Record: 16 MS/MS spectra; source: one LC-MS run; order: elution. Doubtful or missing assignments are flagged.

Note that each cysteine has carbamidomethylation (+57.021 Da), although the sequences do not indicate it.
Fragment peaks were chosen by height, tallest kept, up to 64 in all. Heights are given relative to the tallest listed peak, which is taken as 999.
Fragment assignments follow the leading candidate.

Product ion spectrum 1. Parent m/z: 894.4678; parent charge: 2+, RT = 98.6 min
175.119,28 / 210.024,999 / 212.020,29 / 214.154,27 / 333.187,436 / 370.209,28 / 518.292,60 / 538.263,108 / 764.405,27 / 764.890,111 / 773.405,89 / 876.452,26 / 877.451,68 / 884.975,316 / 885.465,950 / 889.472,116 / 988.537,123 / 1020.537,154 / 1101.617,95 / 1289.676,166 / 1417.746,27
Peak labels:
y1	175.119
y4	518.292
y7	889.472
y8	988.537
y9	1101.617
y11	1289.676
y12	1417.746
y13^2	773.405
b3	370.209
y13-H2O^2	764.405
y13-NH3^2	764.890
b5-NH3	538.263
a2	214.154
precursor-H2O^2	884.975
precursor-NH3^2	885.465
Top hit: QLQQGMIVKQDELTR as its M+1 isotope
Estimated confidence: 0.65
Not ruled out: Q(deam)LQQGMIVKQDELTR (0.20)
The 1 Da shift has two readings: isotope or deamidation.
Measured neutral mass: 1786.921 Da (M+1 peak)

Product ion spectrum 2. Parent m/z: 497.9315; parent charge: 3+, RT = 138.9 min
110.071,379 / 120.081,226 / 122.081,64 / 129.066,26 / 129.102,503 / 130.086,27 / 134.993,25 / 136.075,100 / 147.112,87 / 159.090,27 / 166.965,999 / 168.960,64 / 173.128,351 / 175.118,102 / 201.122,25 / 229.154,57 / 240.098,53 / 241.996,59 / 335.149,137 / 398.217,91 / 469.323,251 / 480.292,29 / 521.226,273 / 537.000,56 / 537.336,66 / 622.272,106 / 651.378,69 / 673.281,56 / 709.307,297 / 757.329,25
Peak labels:
y1	175.118
y2	335.149
y3	521.226
y4	622.272
y5	709.307
b2-H2O	240.098
b6-H2O	651.378
imm(W)	159.090
Top hit: EQLKLGISTWCR as its M+1 isotope
Estimated confidence: 0.90
Molecular formula: C65H107N19O19S | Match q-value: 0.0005 | Measured neutral mass: 1490.773 Da (M+1 peak)

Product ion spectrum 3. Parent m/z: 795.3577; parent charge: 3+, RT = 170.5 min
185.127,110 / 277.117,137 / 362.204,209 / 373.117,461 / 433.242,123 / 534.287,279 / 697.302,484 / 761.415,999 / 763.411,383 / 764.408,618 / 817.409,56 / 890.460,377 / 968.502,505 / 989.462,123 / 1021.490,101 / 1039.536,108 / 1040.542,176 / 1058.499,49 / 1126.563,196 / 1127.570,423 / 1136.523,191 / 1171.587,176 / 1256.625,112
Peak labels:
y3	362.204
y4	433.242
y5	534.287
y8	761.415
y9	890.460
y10	1021.490
y11	1136.523
y13^2	697.302
b8	817.409
b10	989.462
int DPC	373.117
Top hit: IGDSSLMLGDPCDMEGGLTASQK as its M+2 isotope
Estimated confidence: 0.90
Molecular formula: C96H160N26O38S3 | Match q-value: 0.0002 | Measured neutral mass: 2383.051 Da (M+2 peak)

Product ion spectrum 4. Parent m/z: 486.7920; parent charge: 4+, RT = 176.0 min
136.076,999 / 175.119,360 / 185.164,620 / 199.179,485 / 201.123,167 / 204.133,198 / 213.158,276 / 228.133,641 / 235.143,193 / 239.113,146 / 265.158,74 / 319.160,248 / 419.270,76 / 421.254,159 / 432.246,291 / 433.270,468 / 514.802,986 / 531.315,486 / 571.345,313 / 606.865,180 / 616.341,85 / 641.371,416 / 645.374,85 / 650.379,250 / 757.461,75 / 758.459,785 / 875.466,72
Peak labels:
y2	204.133
y3	319.160
y4	432.246
y5	531.315
b8^2	433.270
b9^2	514.802
b10^2	571.345
b11^2	606.865
b12^2	650.379
b12-H2O^2	641.371
int IV-CO	185.164
int LS	201.123
int IV	213.158
imm(Y)	136.076
Top hit: RRVPLSGVYLASIVIDGK as its M+1 isotope
Estimated confidence: 0.99
Molecular formula: C88H151N25O24 | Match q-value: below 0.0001 | Measured neutral mass: 1943.139 Da (M+1 peak)

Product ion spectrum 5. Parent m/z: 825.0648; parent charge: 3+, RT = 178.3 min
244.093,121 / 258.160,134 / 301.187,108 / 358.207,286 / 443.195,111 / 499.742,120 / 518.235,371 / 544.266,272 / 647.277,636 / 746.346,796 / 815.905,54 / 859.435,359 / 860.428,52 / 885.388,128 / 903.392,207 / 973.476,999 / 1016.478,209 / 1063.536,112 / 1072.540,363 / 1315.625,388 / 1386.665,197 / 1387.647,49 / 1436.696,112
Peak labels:
y3	301.187
y4	358.207
y5	518.235
y6	647.277
y7	746.346
y8	859.435
y9	973.476
y10	1072.540
y13	1315.625
y14	1386.665
b7	903.392
b8	1016.478
b7-H2O	885.388
a2	258.160
int AN(deam)G	244.093
Top hit: WVECVQTLAAN(deam)GAVNLVECGPGK
Estimated confidence: 0.90
Molecular formula: C106H169N29O35S2 | Measured neutral mass: 2472.173 Da

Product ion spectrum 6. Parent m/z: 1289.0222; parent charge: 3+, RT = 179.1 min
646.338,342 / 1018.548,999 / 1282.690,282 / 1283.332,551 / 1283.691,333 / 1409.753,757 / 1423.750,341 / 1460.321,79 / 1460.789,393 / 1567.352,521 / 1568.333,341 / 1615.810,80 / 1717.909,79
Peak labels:
y6	646.338
y9	1018.548
y25^2	1409.753
y28^2	1567.352
y31^2	1717.909
b26^2	1423.750
precursor-H2O^3	1282.690
Top hit: AQTETSITLTPGKHTLQLILGDQYHVPFKPSVESK as its M+1 isotope
Estimated confidence: 0.60
Measured neutral mass: 3864.045 Da (M+1 peak)

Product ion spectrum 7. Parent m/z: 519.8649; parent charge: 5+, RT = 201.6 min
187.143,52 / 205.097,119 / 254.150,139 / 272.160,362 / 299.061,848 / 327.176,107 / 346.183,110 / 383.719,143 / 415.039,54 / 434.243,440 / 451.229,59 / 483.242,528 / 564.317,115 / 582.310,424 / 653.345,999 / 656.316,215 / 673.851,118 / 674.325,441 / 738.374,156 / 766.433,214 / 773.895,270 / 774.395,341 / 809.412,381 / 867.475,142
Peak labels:
y11^2	673.851
y12^2	738.374
y13^2	773.895
y14^2	809.412
y20^5	451.229
b6	674.325
b6-H2O	656.316
y13^2+i	774.395
Top hit: ADRPFSVGFAAETEHLLDYATRK as its M+1 isotope
Estimated confidence: 0.60
Measured neutral mass: 2594.288 Da (M+1 peak)

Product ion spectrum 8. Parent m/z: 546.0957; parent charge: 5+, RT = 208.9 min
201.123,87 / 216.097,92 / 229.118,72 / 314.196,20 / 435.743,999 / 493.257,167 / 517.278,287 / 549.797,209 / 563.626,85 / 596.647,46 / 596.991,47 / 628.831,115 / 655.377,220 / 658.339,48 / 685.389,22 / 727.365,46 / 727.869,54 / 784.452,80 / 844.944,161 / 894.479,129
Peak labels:
y7^2	435.743
y8^2	493.257
y9^2	549.797
y11^2	628.831
b2	216.097
b6	685.389
b7	784.452
y2-NH3	314.196
y13-H2O^2	727.365
y13-NH3^2	727.869
int LD-CO	201.123
int LD	229.118
Top hit: TNLDKLVIDLETNGTLDPEEAIRR as its M+1 isotope
Estimated confidence: 0.75
Not ruled out: TNLDKLVIDLETN(deam)GTLDPEEAIRR (0.10)
The 1 Da shift has two readings: isotope or deamidation.
Measured neutral mass: 2725.442 Da (M+1 peak)

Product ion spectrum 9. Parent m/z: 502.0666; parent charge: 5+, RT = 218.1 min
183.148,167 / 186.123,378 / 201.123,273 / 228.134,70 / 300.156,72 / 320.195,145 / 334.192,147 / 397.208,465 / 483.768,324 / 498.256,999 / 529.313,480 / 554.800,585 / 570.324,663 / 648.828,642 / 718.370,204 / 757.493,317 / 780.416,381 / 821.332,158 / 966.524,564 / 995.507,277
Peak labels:
y4	529.313
y6	780.416
y8	995.507
y8^2	498.256
y9^2	554.800
y11^2	648.828
b2	228.134
b5	570.324
b6^2	334.192
b9	966.524
b9^2	483.768
int IS	201.123
int IAD	300.156
int PIAD	397.208
Top hit: LNKDVPIADIEGMISQHNPWVK as its M+2 isotope
Estimated confidence: 0.45
Not ruled out: LNKDVPLADIEGMISQHNPWVK as its M+2 isotope (0.45)
Leucine and isoleucine cannot be told apart here.
Measured neutral mass: 2505.297 Da (M+2 peak)

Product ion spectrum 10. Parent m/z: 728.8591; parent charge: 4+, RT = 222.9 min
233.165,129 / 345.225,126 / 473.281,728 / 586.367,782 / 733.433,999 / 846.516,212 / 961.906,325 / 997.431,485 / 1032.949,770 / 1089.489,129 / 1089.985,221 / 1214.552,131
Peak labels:
y3	345.225
y4	473.281
y5	586.367
y6	733.433
y7	846.516
b17^2	961.906
b18^2	997.431
b19^2	1032.949
b20^2	1089.489
b20^2+i	1089.985
Top hit: MMNLSSSFDHRVVDGMDAALFIQAVR as its M+2 isotope
Estimated confidence: 0.90
Molecular formula: C125H200N36O38S3 | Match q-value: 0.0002 | Measured neutral mass: 2911.407 Da (M+2 peak)

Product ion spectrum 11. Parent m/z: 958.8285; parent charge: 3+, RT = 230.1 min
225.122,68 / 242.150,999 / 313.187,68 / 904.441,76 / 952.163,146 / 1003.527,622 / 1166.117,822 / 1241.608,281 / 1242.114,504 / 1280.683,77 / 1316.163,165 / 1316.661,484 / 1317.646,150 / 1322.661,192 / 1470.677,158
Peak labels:
y8	904.441
y14	1470.677
y19^2	1003.527
y22^2	1166.117
y25^2	1316.163
b2	242.150
b3	313.187
b2-NH3	225.122
precursor-H2O^3	952.163
y25^2+i	1316.661
Top hit: LQANDPDLPVILLTGHGDVPMAVEAMR as its M+2 isotope
Estimated confidence: 0.55
Measured neutral mass: 2873.464 Da (M+2 peak)

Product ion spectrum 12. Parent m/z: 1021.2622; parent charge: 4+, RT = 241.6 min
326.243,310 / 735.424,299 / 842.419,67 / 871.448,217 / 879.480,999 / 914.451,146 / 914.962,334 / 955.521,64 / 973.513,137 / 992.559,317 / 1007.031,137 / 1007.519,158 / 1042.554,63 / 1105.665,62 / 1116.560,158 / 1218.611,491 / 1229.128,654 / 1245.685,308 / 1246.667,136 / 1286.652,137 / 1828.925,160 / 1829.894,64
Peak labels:
y6	735.424
y8	879.480
y9	992.559
y10	1105.665
y16^2	871.448
y17	1828.925
y17^2	914.962
y19^2	1007.031
y20^2	1042.554
y23^2	1229.128
b10	973.513
b9-H2O	842.419
b10-H2O	955.521
Top hit: LISATDTASLITYCNPEFAAISGYSEAELIGSPHNLVR as its M+1 isotope
Estimated confidence: 0.80
Not ruled out: LISATDTASLITYCN(deam)PEFAAISGYSEAELIGSPHNLVR (0.05)
The 1 Da shift has two readings: isotope or deamidation.
Measured neutral mass: 4081.020 Da (M+1 peak)

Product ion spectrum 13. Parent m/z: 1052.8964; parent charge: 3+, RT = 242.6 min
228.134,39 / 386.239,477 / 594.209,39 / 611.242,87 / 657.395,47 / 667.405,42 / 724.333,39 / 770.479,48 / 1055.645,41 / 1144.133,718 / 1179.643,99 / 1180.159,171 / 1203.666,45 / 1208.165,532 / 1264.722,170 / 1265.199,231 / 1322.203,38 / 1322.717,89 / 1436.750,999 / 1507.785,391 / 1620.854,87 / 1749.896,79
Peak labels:
y14	1436.750
y15	1507.785
y16	1620.854
y17	1749.896
y22^2	1144.133
y23^2	1179.643
y24^2	1208.165
y25^2	1264.722
y26^2	1322.203
b6-NH3	611.242
b7-NH3	724.333
int NL	228.134
int PLTLLE	667.405
Top hit: GNLNNDLGAPLTLLEIAPEHSAAVIELGASR as its M+1 isotope
Estimated confidence: 0.85
Molecular formula: C137H227N39O46 | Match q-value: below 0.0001 | Measured neutral mass: 3155.667 Da (M+1 peak)

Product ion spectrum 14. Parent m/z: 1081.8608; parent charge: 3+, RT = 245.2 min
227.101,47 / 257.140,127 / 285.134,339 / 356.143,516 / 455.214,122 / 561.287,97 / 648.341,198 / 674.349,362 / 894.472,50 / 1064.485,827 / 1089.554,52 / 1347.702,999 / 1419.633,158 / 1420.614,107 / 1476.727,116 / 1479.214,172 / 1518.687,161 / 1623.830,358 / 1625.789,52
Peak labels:
y7	648.341
y9	894.472
y13	1347.702
y13^2	674.349
y14	1476.727
y15	1623.830
b2	285.134
b4	561.287
b9	1064.485
b12	1419.633
b13	1518.687
a2	257.140
int PE	227.101
int PEE	356.143
int PEEV	455.214
Top hit: HFYLSIDGMPEEVVFEPLNEFVSGGGSKR as its M+3 isotope
Estimated confidence: 0.45
Not ruled out: HFYLSIDGMPEEVVFEPLNEFVGGGSSKR as its M+3 isotope (0.40)
Different peptides fit this precursor.
Measured neutral mass: 3242.561 Da (M+3 peak)

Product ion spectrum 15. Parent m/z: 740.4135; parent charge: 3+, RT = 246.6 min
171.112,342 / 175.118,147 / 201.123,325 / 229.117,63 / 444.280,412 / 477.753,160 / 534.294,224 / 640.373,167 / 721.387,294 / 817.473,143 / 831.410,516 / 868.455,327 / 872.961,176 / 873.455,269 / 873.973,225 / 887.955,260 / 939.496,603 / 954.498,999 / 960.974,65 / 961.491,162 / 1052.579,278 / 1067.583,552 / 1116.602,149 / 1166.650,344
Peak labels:
y4	444.280
y6	721.387
y7	868.455
y8	939.496
y9	1052.579
b6	640.373
b9	954.498
b9^2	477.753
b10	1067.583
b10^2	534.294
b11	1166.650
int IS	201.123
int LD	229.117
Top hit: RLDLAAQADLVLAFYNPISK as its M+1 isotope
Estimated confidence: 0.90
Molecular formula: C102H164N26O29 | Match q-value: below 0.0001 | Measured neutral mass: 2218.219 Da (M+1 peak)

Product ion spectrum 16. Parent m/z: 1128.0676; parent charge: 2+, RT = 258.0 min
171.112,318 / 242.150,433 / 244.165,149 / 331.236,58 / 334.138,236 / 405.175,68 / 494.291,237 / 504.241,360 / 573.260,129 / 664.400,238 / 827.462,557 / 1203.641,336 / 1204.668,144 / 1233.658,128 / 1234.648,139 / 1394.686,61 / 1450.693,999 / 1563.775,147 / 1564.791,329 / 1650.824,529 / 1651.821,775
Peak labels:
y3	331.236
y4	494.291
y6	664.400
y7	827.462
y11	1233.658
y13	1450.693
y14	1563.775
y15	1650.824
b2	171.112
b3	242.150
b5	504.241
int AFD	334.138
int AAFD	405.175
y14+i	1564.791
y15+i	1651.821
Top hit: VAAFDVSLGCSGYVYGLYAIK as its M+2 isotope
Estimated confidence: 0.99
Molecular formula: C105H157N23O30S | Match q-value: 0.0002 | Measured neutral mass: 2254.121 Da (M+2 peak)

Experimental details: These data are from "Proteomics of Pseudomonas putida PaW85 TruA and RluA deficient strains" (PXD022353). Sample: Pseudomonas putida KT2440. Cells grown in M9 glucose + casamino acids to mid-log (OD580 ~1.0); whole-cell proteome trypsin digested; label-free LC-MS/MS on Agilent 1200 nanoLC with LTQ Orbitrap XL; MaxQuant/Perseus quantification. Proteins were proteolysed with trypsin. Measured on LTQ Orbitrap XL.